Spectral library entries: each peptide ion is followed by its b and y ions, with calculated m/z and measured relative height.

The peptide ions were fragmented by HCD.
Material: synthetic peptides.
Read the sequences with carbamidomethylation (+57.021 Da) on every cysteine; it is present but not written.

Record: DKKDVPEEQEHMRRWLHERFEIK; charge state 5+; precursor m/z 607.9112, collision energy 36
147.113,563 [y1] / 244.129,521 [b2] / 260.197,366 [y2]
293.663,85 [b5++] / 342.190,56 [b6++] / 346.708,28 [y5++]
372.224,127 [b3] / 406.711,14 [b7++] / 471.232,14 [b8++]
479.759,14 [y7++] / 487.251,239 [b4] / 536.308,28 [y4]
586.320,183 [b5] / 629.341,14 [y9++] / 655.651,70 [b15+++]
692.409,42 [y5] / 693.346,141 [b16+++] / 707.391,42 [y10++]
742.045,352 [y16+++] / 785.059,437 [y17+++] / 812.415,310 [b7]
817.410,1000 [y18+++] / 850.432,113 [y19+++] / 883.103,42 [b20+++]
888.775,155 [y20+++] / 919.491,28 [y13++] / 958.510,28 [y7]
1039.516,28 [b16++]

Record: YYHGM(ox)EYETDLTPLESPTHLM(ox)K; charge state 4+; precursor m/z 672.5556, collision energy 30
147.113,70 [y1] / 294.148,50 [y2] / 371.699,30 [y6++]
390.206,150 [y10+++] / 399.150,80 [b6++] / 407.232,30 [y3]
415.215,60 [y7++] / 423.888,50 [y11+++] / 464.193,70 [b3]
479.737,20 [y8++] / 480.681,60 [b7++] / 536.279,80 [y9++]
544.291,60 [y4] / 545.203,110 [b8++] / 584.805,1000 [y10++]
595.727,30 [b9++] / 635.329,290 [y11++] / 645.339,30 [y5]
653.240,100 [b10++] / 668.250,90 [b5] / 691.871,30 [y12++]
742.392,160 [y6] / 749.385,80 [y13++] / 760.306,70 [b12++]
797.292,290 [b6] / 799.908,70 [y14++] / 829.424,220 [y7]
864.430,50 [y15++] / 958.466,290 [y8] / 960.356,170 [b7]
1071.550,80 [y9] / 1089.398,140 [b8] / 1168.603,300 [y10]
1305.473,110 [b10]

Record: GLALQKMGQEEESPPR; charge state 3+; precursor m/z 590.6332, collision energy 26
171.113,340 [b2] / 175.119,20 [y1] / 185.116,20 [y3++]
228.632,20 [y4++] / 242.150,430 [b3] / 272.172,30 [y2]
355.234,80 [b4] / 369.224,220 [y3] / 456.257,290 [y4]
483.293,30 [b5] / 528.779,30 [b10++] / 580.256,30 [y10++]
585.299,270 [y5] / 593.300,10 [b11++] / 644.304,300 [y11++]
657.822,10 [b12++] / 708.333,480 [y12++] / 714.342,180 [y6]
742.428,40 [b7] / 764.875,500 [y13++] / 799.449,20 [b8]
800.393,1000 [y14++] / 843.384,110 [y7] / 927.508,40 [b9]
971.443,20 [y8] / 1028.464,70 [y9] / 1056.551,20 [b10]
1159.505,70 [y10] / 1287.600,20 [y11]

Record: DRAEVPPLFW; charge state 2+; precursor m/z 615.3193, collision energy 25
205.097,370 [y1] / 334.672,170 [b6++] / 352.166,470 [y2]
383.198,170 [b7++] / 439.740,120 [b8++] / 472.215,50 [b4]
513.274,100 [b9++] / 562.302,30 [y4] / 571.283,470 [b5]
659.355,410 [y5] / 668.336,40 [b6] / 878.473,1000 [b8]
1025.542,630 [b9]

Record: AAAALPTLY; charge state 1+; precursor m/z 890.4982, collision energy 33
143.081,50 [b2] / 182.081,40 [y1] / 214.119,400 [b3]
285.156,800 [b4] / 295.165,310 [y2] / 396.213,70 [y3]
398.240,250 [b5] / 493.266,1000 [y4] / 495.293,20 [b6]
596.340,120 [b7] / 606.350,90 [y5] / 709.424,30 [b8]

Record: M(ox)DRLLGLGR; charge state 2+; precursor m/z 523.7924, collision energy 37
175.119,320 [y1] / 232.140,100 [y2] / 263.070,30 [b2]
323.173,10 [b5++] / 345.224,50 [y3] / 392.761,1000 [y7++]
402.246,450 [y4] / 408.226,10 [b7++] / 419.171,40 [b3]
450.275,220 [y8++] / 515.330,390 [y5] / 532.255,10 [b4]
628.414,330 [y6] / 645.339,20 [b5] / 702.360,70 [b6]
815.444,30 [b7] / 872.466,30 [b8]